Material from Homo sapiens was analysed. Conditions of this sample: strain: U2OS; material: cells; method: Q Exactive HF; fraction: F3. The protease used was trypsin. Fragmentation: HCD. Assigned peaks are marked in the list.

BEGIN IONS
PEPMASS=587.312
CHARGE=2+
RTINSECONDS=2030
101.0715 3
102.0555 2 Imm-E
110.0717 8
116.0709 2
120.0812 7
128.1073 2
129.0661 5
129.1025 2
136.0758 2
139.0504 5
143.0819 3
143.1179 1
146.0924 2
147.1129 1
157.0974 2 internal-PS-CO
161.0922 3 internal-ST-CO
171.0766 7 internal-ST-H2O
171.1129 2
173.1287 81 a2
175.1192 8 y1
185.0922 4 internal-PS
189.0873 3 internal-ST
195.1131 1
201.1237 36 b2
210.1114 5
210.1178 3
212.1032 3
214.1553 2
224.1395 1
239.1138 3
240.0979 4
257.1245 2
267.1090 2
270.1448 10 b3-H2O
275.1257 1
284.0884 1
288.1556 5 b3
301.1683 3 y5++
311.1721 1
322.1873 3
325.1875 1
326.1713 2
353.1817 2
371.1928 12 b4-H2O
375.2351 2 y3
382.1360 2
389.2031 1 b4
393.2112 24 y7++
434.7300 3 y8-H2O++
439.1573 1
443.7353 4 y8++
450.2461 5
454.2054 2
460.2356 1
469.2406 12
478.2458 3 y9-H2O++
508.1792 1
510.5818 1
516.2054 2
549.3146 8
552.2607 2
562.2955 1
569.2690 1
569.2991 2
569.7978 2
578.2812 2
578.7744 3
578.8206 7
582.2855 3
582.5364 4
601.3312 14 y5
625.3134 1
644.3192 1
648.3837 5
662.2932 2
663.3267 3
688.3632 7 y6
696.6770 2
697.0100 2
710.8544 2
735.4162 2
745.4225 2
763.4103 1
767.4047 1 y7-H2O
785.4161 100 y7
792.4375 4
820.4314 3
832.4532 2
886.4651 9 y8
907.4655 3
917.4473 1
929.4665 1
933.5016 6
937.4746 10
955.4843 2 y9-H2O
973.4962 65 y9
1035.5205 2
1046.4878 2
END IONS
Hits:
* SISTPSPESLR - 99%
PTMs: none | Chemical formula: C49H84N14O19 | Calculated mass: 1172.6037 Da